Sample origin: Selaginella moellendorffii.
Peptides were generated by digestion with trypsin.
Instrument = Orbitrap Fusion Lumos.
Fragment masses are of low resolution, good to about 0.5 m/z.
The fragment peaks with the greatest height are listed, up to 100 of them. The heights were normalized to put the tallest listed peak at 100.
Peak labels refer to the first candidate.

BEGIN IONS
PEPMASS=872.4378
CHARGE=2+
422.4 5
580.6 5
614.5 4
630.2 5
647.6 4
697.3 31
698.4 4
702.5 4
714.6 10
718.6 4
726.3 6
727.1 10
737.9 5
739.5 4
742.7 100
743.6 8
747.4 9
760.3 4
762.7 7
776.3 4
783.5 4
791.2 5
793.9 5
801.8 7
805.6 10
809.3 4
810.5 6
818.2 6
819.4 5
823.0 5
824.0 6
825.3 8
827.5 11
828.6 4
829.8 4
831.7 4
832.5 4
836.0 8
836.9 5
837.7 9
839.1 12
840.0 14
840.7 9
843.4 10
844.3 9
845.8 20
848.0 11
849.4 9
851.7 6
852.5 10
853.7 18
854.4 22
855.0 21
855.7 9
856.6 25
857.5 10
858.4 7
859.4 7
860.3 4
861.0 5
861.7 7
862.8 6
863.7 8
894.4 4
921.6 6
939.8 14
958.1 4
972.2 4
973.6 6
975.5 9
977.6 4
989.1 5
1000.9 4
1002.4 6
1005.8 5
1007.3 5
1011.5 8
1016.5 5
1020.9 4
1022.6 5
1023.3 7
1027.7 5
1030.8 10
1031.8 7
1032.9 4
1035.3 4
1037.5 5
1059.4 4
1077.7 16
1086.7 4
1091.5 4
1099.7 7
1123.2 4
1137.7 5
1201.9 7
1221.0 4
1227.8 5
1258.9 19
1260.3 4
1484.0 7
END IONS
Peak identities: y6 (580.6), y9 +PGA (805.6), y12 +PGA (1030.8), y14 +PM (1258.9), y17 +PGA (1484.0), y17^2+ (742.7), b7 (714.6), b10-18 (921.6), a8 (783.5), y12 M+1 (1031.8)
Peptide: LM[+15.9949]PGAPMPGAPGAPGGPPR
Conf.: fairly confident
Monoisotopic mass: 1742.8596 Da; Precursor error: +0.8 ppm; Matched intensity: 21%; Bond coverage: 5 of 18; Observed mass: 1742.861 Da; Stretches of unproven order: L1-M2, P3-A5, P6-M7, P8-A10, P11-A13, P14-R19